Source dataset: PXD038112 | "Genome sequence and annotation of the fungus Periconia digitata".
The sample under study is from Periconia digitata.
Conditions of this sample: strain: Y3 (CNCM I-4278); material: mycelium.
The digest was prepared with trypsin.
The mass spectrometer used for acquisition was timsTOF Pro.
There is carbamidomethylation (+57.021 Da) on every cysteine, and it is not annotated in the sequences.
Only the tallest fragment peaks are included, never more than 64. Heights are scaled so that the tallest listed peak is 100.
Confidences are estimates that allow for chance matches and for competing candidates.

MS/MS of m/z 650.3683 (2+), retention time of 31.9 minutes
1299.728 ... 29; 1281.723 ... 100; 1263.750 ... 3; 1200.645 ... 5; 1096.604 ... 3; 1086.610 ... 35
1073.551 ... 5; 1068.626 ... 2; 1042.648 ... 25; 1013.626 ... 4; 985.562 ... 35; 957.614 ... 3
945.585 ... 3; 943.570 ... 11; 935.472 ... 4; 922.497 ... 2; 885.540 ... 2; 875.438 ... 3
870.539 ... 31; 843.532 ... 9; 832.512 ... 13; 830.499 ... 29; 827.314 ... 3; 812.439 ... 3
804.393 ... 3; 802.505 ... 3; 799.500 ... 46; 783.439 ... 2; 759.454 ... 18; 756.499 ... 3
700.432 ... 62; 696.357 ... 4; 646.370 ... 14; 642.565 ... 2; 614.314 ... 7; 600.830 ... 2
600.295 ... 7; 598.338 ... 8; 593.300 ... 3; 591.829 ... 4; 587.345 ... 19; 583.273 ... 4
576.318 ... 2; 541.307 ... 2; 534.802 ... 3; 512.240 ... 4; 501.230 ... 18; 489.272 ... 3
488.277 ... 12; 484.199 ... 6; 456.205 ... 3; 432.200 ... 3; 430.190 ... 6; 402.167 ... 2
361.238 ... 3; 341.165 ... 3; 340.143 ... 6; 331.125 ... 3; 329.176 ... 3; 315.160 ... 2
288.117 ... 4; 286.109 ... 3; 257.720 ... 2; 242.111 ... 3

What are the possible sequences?
VNTDAVLVEALR - high, 99%

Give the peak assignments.
700.432,y6
799.500,y7
1086.610,y10
985.562,y9
870.539,y8
587.345,y5
501.230,b5
488.277,y4
600.295,b6
430.190,b4
484.199,b5-NH3
1200.645,y11
696.357,b7-NH3
591.829,y11-H2O++
288.117,int TDA
583.273,b6-NH3
812.439,b8
331.125,int NTD
534.802,y10-H2O++
315.160,b3
600.830,y11++